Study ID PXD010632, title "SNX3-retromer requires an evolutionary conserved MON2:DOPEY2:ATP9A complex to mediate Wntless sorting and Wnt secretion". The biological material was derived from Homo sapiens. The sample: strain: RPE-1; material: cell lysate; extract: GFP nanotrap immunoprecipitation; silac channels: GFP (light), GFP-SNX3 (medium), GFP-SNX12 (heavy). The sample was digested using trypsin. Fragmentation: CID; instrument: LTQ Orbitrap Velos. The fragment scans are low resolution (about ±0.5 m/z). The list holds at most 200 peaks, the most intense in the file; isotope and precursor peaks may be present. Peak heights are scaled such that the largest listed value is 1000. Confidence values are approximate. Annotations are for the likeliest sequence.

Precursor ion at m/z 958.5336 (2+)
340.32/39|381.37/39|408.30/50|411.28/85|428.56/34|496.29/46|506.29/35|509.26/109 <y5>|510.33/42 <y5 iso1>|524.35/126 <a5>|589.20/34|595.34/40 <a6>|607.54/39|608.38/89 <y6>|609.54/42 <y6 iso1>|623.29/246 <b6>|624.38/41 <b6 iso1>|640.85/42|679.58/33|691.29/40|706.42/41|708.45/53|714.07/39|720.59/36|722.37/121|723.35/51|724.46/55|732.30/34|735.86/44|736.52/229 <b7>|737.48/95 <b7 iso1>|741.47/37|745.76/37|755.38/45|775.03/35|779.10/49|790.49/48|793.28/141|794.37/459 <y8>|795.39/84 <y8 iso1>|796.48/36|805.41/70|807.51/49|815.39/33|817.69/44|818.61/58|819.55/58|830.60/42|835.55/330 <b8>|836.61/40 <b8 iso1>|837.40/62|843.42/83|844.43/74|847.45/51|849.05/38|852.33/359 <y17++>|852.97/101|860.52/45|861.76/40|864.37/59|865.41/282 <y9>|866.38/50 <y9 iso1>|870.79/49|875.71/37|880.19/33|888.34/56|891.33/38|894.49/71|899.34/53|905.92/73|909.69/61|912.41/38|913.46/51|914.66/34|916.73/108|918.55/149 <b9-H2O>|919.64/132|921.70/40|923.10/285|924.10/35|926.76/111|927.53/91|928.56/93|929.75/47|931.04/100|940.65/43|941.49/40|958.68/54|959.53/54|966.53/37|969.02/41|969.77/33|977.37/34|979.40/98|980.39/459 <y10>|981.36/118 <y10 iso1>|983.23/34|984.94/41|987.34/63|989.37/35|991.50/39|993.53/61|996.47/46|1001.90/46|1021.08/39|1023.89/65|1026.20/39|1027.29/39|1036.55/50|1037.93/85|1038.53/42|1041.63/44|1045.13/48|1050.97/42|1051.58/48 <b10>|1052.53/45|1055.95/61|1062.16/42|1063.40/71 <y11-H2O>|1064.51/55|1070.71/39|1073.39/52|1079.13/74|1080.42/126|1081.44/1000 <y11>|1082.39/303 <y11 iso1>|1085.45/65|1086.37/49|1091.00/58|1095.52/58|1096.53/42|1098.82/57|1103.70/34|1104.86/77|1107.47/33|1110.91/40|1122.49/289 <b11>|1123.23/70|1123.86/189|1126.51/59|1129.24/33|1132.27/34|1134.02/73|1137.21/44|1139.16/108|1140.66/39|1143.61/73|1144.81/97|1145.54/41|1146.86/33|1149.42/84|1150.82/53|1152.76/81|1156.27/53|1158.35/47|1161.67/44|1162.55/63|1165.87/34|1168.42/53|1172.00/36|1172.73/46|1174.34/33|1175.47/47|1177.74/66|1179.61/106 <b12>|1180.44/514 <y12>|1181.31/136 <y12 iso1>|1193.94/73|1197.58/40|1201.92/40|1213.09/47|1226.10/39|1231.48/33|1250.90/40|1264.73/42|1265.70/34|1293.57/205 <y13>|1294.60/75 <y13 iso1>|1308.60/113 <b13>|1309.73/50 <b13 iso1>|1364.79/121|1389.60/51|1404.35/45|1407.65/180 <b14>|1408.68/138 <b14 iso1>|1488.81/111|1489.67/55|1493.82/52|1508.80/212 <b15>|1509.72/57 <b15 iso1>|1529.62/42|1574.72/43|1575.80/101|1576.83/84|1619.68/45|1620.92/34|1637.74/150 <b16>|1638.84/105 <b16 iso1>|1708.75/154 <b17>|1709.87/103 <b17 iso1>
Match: VLPLEALVTDAGEVTEAGK[Label:2H(4)] [high, 99%]
Modified residues: a SILAC label on K19
Molecular formula: C84H138[2H]4N20O30
Bonds covered: 13 of 18
Source protein: Stalled ribosome sensor GCN1 (GCN1, Q92616)
Residues: 617-635
Neutral mass: 1915.053 Da